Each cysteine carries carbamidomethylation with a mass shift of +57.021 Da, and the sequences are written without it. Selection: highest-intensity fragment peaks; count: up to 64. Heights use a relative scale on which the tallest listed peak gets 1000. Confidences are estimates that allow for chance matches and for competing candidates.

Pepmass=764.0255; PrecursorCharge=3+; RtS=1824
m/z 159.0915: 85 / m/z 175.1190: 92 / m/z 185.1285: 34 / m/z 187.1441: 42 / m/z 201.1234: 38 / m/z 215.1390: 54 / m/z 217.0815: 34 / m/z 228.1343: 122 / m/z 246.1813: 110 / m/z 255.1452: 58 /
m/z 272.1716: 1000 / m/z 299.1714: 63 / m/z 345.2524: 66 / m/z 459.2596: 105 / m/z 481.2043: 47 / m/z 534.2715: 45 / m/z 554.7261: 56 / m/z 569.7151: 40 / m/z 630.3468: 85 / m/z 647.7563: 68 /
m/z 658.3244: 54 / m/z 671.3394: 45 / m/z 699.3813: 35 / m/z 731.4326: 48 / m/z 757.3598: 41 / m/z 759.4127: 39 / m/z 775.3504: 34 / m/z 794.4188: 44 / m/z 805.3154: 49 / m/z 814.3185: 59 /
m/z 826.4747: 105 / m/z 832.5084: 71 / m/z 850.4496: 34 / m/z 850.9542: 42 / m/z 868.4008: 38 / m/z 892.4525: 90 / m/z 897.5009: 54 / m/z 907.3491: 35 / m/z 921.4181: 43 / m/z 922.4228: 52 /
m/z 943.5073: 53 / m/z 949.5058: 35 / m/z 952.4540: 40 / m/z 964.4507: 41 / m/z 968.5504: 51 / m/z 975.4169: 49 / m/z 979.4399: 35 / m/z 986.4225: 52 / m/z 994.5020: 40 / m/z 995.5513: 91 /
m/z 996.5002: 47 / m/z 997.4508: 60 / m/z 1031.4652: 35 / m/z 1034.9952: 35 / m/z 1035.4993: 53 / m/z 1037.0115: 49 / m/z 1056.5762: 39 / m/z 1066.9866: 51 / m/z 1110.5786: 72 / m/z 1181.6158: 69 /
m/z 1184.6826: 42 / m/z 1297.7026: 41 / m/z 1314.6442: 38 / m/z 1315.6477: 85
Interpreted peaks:
ion	m/z
y2	246.1813
y3	345.2524
y6	731.4326
y7	832.5084
y8	995.5513
y9	1110.5786
y10	1181.6158
W immonium	159.0915
Call: VAASHDHEDM[Oxidation]ADYTSWIVVK
Confidence: 75%
Not ruled out: something unlisted, probability 25%
Measured neutral mass: 2289.055 Da

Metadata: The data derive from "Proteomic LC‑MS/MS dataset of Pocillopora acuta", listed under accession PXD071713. The analysed material came from Pocillopora acuta. The digest was prepared with trypsin. The peptide ions were fragmented by HCD; the mass spectrometer was Q Exactive HF.